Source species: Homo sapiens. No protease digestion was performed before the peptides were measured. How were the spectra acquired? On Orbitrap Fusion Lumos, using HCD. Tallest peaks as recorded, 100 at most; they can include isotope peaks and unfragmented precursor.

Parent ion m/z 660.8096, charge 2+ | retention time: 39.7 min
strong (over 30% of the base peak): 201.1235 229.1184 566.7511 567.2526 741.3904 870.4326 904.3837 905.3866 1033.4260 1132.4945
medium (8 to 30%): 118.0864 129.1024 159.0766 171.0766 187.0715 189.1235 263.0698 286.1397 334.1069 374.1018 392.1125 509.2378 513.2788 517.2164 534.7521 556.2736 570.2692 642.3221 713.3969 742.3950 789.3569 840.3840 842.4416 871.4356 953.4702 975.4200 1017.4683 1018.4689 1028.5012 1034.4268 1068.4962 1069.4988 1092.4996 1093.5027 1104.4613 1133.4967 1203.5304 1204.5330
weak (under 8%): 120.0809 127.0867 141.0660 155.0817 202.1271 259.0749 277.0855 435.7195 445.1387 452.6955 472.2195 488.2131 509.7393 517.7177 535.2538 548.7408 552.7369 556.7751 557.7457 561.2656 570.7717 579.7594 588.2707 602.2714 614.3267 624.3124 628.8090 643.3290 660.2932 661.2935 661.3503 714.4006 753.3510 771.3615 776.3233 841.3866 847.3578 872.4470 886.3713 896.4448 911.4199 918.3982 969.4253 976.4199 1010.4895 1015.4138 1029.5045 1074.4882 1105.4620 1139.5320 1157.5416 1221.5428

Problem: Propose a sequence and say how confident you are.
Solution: VEGAREVEM(+15.99)DAV 99%

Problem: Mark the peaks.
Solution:
m/z 118.0864: y1
m/z 159.0766: internal-EG-CO
m/z 187.0715: internal-EG
m/z 189.1235: y2
m/z 201.1235: a2
m/z 202.1271: a2 isotope
m/z 229.1184: b2
m/z 259.0749: internal-EM(+15.99)-H2O
m/z 263.0698: internal-M(+15.99)D
m/z 277.0855: internal-EM(+15.99)
m/z 286.1397: b3
m/z 334.1069: internal-M(+15.99)DA
m/z 374.1018: internal-EM(+15.99)D-H2O
m/z 392.1125: internal-EM(+15.99)D
m/z 435.7195: b8(2+)
m/z 509.2378: b9(2+)
m/z 509.7393: b9(2+) isotope
m/z 513.2788: b5
m/z 557.7457: b10-H2O(2+)
m/z 566.7511: b10(2+)
m/z 567.2526: b10(2+) isotope
m/z 602.2714: b11(2+)
m/z 614.3267: a6
m/z 624.3124: b6-H2O
m/z 628.8090: p-CH4SO(2+)
m/z 642.3221: b6
m/z 643.3290: b6 isotope
m/z 713.3969: a7
m/z 714.4006: a7 isotope
m/z 741.3904: b7
m/z 742.3950: b7 isotope
m/z 842.4416: a8
m/z 870.4326: b8
m/z 871.4356: b8 isotope
m/z 953.4702: b9-CH4SO
m/z 1017.4683: b9
m/z 1018.4689: b9 isotope
m/z 1028.5012: y10-CH4SO
m/z 1029.5045: y10-CH4SO isotope
m/z 1068.4962: b10-CH4SO
m/z 1069.4988: b10-CH4SO isotope
m/z 1074.4882: y10-H2O
m/z 1092.4996: y10
m/z 1093.5027: y10 isotope
m/z 1132.4945: b10
m/z 1133.4967: b10 isotope
m/z 1139.5320: b11-CH4SO
m/z 1157.5416: y11-CH4SO
m/z 1203.5304: b11
m/z 1204.5330: b11 isotope
m/z 1221.5428: y11

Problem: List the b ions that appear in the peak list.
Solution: b2, b3, b5, b6, b7, b8, b9, b10 and b11.

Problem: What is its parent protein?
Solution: Carbamoyl-phosphate synthase [ammonia], mitochondrial (CPS1, P31327), residues 1170 to 1181.

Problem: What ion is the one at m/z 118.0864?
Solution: Peak at m/z 118.0864, assigned y1: the last residue (V), charge 1+.